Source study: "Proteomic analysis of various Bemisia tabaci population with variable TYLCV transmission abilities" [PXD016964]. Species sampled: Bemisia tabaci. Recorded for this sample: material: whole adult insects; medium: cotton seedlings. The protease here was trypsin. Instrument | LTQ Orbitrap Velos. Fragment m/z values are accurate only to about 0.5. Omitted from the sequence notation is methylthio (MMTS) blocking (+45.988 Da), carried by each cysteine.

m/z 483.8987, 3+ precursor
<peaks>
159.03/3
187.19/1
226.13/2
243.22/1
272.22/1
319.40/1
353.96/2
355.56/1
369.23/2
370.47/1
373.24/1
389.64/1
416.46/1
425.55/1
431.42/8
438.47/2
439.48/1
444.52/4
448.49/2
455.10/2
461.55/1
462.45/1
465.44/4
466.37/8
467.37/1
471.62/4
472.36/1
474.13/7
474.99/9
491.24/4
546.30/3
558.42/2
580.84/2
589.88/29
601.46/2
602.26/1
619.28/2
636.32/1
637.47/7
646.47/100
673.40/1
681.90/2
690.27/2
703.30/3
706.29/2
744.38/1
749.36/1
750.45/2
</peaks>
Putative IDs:
* SAISKGEASQGDGDK, 0.99
Molecular formula: C57H96N18O26; Monoisotopic mass: 1448.6743 Da; Error: -0.0 ppm; Share of listed intensity explained: 68%; Bond coverage: 5 of 14; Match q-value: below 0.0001; Organism: Bemisia tabaci; Neutral mass: 1448.674 Da; Order not shown by the fragments: K5-Q10, G11-K15
Fragment ions:
b2 159.03
y13 3+ 431.42
y5-NH3 474.13
y5 491.24
y11 2+ 546.30
y12-H2O 2+ 580.84
y12 2+ 589.88
y13-H2O 2+ 637.47
y13 2+ 646.47
y14 2+ 681.90